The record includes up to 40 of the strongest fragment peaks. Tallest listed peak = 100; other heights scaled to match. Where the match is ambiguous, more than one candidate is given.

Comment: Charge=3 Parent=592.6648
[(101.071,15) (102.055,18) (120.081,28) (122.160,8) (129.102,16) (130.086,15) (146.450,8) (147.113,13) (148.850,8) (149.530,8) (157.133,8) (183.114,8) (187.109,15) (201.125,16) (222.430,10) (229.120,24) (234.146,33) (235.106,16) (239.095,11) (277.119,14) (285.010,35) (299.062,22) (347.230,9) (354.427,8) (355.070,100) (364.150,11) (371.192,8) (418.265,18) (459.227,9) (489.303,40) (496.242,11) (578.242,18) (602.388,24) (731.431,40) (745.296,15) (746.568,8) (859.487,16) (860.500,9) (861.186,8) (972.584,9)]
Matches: {"LDVSFEILQEIAALSK": "near certain, 99%"}
Calculated monoisotopic mass: 1774.9717 Da; From protein: Coenzyme A biosynthesis bifunctional protein CoaBC (coaBC, O35033); Protein positions: 385-400; Species: Bacillus subtilis; Residues the ladder does not order: L1-D2, V3-I7
Peak labels:
101.071  imm. Q
102.055  imm. E
120.081  imm. F
129.102  y1-H2O
130.086  y1-NH3
147.113  y1
187.109  internal VS
201.125  a2
229.120  b2
234.146  y2
235.106  internal SF
277.119  internal FE
347.230  y3
364.150  internal SFE
371.192  internal LQE
418.265  y4
489.303  y5
602.388  y6
731.431  y7
859.487  y8
972.584  y9

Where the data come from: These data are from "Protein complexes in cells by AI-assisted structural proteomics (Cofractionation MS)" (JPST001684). Sample: Bacillus subtilis subsp. subtilis str. 168. Conditions of this sample: strain: 168. Protease: trypsin. Instrument | Q Exactive.